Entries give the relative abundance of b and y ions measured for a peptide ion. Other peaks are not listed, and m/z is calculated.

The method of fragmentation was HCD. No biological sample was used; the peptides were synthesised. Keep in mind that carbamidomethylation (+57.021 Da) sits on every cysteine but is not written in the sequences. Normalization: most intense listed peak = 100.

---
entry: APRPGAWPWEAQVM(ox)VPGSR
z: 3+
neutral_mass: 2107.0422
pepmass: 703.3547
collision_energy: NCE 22
mass_to_charge: [175.119,319.172,325.198,331.668,368.698,381.202,416.225,417.224,445.232,480.750,510.264,515.294,545.271,550.310,574.785,610.304,662.329,674.333,686.838,723.867,736.389,761.397,779.877,797.385,833.442,846.919,889.456,892.433,895.446,960.493,967.473,970.483,1019.521,1089.536,1148.564,1219.601,1275.615,1347.659,1372.668]
rel: [8,5,8,5,8,12,100,43,15,22,25,27,8,10,60,60,98,70,48,60,85,65,5,35,20,52,48,8,5,48,2,2,18,18,22,12,8,8,2]
assignment: ["y1+","y3+","b3+","y6++","b7++","y7++","y4+","b8++","y8++","y9++","b9++","y5+","y10++","b6+","b10++","b11++","y6+","b12++","y12++","b13++","b7+","y7+","y13++","b14++","b8+","b15++","y8+","y16++","b16++","y9+","b18++","y17++","b9+","y10+","b10+","b11+","y11+","b12+","y12+"]

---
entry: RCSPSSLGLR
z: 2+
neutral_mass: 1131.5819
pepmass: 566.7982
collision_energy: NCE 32
mass_to_charge: [175.119,288.203,317.139,338.148,345.224,365.216,394.690,404.171,423.200,458.309,479.742,545.341,588.256,632.373,675.288,729.425,788.372,816.457,845.393,958.477,976.488]
rel: [100,3,9,1,6,4,2,16,10,4,2,5,10,4,25,38,33,36,62,44,59]
assignment: ["y1+","y2+","b2+","b6++","y3+","y7++","b7++","b3+","b8++","y4+","b9++","y5+","b5+","y6+","b6+","y7+","b7+","y8+","b8+","b9+","y9+"]

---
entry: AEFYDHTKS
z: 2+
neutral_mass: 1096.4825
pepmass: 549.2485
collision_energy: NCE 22
mass_to_charge: [106.050,201.087,234.145,335.193,348.155,375.674,449.209,472.251,496.727,511.219,513.730,587.278,626.246,750.342,763.305,864.352,897.410,992.447,1026.453]
rel: [3,100,10,12,23,2,92,12,31,3,22,18,4,31,6,6,61,1,2]
assignment: ["y1+","b2+","y2+","y3+","b3+","y6++","y7++","y4+","b8++","b4+","y8++","y5+","b5+","y6+","b6+","b7+","y7+","b8+","y8+"]

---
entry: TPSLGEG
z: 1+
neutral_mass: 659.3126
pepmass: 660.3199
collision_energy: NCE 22
mass_to_charge: [199.108,205.082,262.103,286.140,375.187,399.224,456.245,462.219,559.272,585.288]
rel: [14,5,10,15,13,63,33,25,14,100]
assignment: ["b2+","y2+","y3+","b3+","y4+","b4+","b5+","y5+","y6+","b6+"]

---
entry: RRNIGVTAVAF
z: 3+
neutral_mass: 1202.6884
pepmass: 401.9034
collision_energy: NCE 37
mass_to_charge: [157.108,166.086,214.130,237.123,299.183,313.210,348.717,399.241,427.252,434.759,484.293,519.812,597.358,696.426,797.474,868.511]
rel: [2,100,3,15,9,2,10,84,1,81,16,2,3,3,5,13]
assignment: ["b2++","y1+","b3++","y2+","b5++","b2+","b6++","b7++","b3+","b8++","b9++","b10++","b5+","b6+","b7+","b8+"]

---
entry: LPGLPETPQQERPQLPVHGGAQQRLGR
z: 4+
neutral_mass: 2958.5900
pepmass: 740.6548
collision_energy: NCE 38
mass_to_charge: [175.119,211.144,232.140,253.152,268.166,345.224,381.250,471.765,540.294,589.829,590.671,638.355,676.372,719.058,751.409,785.091,807.453,828.106,860.456,885.501,917.158,942.523,949.509,1066.566,1079.582,1126.610,1177.133,1190.605,1241.655,1275.703]
rel: [27,26,3,4,100,5,9,7,26,4,4,18,5,5,45,39,19,12,93,9,4,16,5,4,7,16,5,4,4,5]
assignment: ["y1+","b2+","y2+","y6+++","b3+","y3+","b4+","y9++","y10++","y11++","y16+++","y12++","y18+++","y19+++","y20+++","y21+++","y15++","y22+++","y23+++","y8+","y25+++","y9+","y26+++","b20++","y10+","y20++","y21++","b11+","y22++","y12+"]

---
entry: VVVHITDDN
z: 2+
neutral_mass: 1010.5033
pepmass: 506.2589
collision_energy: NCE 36
mass_to_charge: [133.061,199.144,248.088,363.115,435.271,548.355,577.246,649.403,714.305,764.430,813.374,879.457,912.442]
rel: [100,32,15,3,69,23,4,5,9,9,12,17,4]
assignment: ["y1+","b2+","y2+","y3+","b4+","b5+","y5+","b6+","y6+","b7+","y7+","b8+","y8+"]

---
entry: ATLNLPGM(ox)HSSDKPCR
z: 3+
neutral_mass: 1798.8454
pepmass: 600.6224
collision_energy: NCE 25
mass_to_charge: [173.092,400.219,513.303,560.297,595.756,644.282,700.824,757.846,814.388]
rel: [7,8,9,3,3,100,16,29,16]
assignment: ["b2+","b4+","b5+","y4+","y10++","y11++","y12++","y13++","y14++"]

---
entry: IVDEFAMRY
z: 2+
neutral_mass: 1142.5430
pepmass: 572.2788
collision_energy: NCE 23
mass_to_charge: [182.081,213.160,328.187,338.182,457.229,466.203,469.223,481.742,515.737,540.260,604.298,675.335,687.328,806.375,816.371,931.398,962.476,1030.466]
rel: [4,54,11,6,9,2,9,13,2,20,4,3,20,1,11,100,3,12]
assignment: ["y1+","b2+","b3+","y2+","b4+","y7++","y3+","b8++","y8++","y4+","b5+","b6+","y5+","b7+","y6+","y7+","b8+","y8+"]

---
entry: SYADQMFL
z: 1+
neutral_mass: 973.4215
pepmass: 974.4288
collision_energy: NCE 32
mass_to_charge: [251.103,279.170,322.140,437.167,565.225,696.266,843.334]
rel: [100,25,64,61,47,38,5]
assignment: ["b2+","y2+","b3+","b4+","b5+","b6+","b7+"]

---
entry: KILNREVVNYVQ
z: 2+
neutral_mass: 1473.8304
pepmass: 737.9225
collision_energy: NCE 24
mass_to_charge: [147.076,246.145,409.208,523.251,533.822,615.354,622.320,664.888,853.525,952.594,1066.637,1229.700,1233.659,1328.769]
rel: [23,15,4,6,11,68,4,100,6,13,6,11,6,11]
assignment: ["y1+","y2+","y3+","y4+","b9++","b10++","y5+","b11++","b7+","b8+","b9+","b10+","y10+","b11+"]

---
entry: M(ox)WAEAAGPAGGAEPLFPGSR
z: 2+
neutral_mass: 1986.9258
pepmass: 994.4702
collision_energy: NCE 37
mass_to_charge: [175.119,334.122,405.159,416.225,534.202,563.294,692.354,773.430,902.473,973.510,1030.532,1087.553,1158.590,1255.643,1312.664,1383.702,1454.739,1583.781,1654.818]
rel: [20,63,59,98,14,22,8,100,10,8,17,36,8,56,88,51,33,27,7]
assignment: ["y1+","b2+","b3+","y4+","b4+","y5+","y15++","y7+","y8+","y9+","y10+","y11+","y12+","y13+","y14+","y15+","y16+","y17+","y18+"]